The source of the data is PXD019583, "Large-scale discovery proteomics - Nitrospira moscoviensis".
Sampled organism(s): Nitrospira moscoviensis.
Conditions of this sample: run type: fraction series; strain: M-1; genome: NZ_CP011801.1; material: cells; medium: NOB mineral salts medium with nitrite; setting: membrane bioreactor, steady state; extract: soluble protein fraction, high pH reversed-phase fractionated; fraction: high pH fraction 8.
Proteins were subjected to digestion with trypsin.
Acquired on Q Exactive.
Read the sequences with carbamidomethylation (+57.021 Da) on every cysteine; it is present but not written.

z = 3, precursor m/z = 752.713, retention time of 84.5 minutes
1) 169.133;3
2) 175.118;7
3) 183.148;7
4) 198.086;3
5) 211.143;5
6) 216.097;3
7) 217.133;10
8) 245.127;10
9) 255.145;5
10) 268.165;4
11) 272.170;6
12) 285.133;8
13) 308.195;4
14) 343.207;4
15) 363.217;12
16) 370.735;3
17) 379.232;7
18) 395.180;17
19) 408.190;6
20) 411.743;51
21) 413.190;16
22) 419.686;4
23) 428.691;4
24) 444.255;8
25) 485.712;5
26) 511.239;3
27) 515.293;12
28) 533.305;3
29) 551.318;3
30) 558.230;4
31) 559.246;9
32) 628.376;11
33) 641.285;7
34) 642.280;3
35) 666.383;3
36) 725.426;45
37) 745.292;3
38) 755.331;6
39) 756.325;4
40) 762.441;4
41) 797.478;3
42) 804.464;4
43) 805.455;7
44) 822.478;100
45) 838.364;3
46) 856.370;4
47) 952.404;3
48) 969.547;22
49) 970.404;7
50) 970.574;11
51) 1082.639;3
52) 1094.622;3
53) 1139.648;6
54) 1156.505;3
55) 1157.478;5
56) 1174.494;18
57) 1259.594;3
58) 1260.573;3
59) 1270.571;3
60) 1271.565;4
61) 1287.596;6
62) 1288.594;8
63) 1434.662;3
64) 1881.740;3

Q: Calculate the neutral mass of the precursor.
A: From (m/z − 1.00728) × 3 we get 2255.117 Da.

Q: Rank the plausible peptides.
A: HFQPMNTNFGLFPPLATAPR [0.99]

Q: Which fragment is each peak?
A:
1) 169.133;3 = unknown
2) 175.118;7 = y1
3) 183.148;7 = internal PL-28
4) 198.086;3 = internal NT-18
5) 211.143;5 = internal PL
6) 216.097;3 = internal NT
7) 217.133;10 = internal FP-28
8) 245.127;10 = internal FP
9) 255.145;5 = y2-17
10) 268.165;4 = unknown
11) 272.170;6 = y2
12) 285.133;8 = b2
13) 308.195;4 = internal PPL
14) 343.207;4 = y3
15) 363.217;12 = y7(2+)
16) 370.735;3 = unknown
17) 379.232;7 = internal PPLA
18) 395.180;17 = b3-18
19) 408.190;6 = unknown
20) 411.743;51 = y8(2+)
21) 413.190;16 = b3
22) 419.686;4 = b7-18(2+)
23) 428.691;4 = b7(2+)
24) 444.255;8 = y4
25) 485.712;5 = b8(2+)
26) 511.239;3 = unknown
27) 515.293;12 = y5
28) 533.305;3 = y10-17(2+)
29) 551.318;3 = internal PPLATA
30) 558.230;4 = internal PMNTN
31) 559.246;9 = b9(2+)
32) 628.376;11 = y6
33) 641.285;7 = b5
34) 642.280;3 = unknown
35) 666.383;3 = unknown
36) 725.426;45 = y7
37) 745.292;3 = unknown
38) 755.331;6 = b6
39) 756.325;4 = unknown
40) 762.441;4 = unknown
41) 797.478;3 = unknown
42) 804.464;4 = y8-18
43) 805.455;7 = y8-17
44) 822.478;100 = y8
45) 838.364;3 = b7-18
46) 856.370;4 = b7
47) 952.404;3 = b8-18
48) 969.547;22 = y9
49) 970.404;7 = b8
50) 970.574;11 = unknown
51) 1082.639;3 = y10
52) 1094.622;3 = unknown
53) 1139.648;6 = y11
54) 1156.505;3 = b10-18
55) 1157.478;5 = b10-17
56) 1174.494;18 = b10
57) 1259.594;3 = a11
58) 1260.573;3 = unknown
59) 1270.571;3 = b11-17
60) 1271.565;4 = b11-17 iso1
61) 1287.596;6 = b11
62) 1288.594;8 = b11 iso1
63) 1434.662;3 = b12
64) 1881.740;3 = unknown

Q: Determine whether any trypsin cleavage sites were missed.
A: Missed sites: 0.

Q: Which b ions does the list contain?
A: b2, b3, b5, b6, b7, b8, b9, b10, b11 and b12.

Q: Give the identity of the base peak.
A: Identity of m/z 822.478: y8 - the last 8 residues (PPLATAPR), charge 1+.

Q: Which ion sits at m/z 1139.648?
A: The peak at m/z 1139.648 comes from y11, that is, the last 11 residues (GLFPPLATAPR), charge 1+.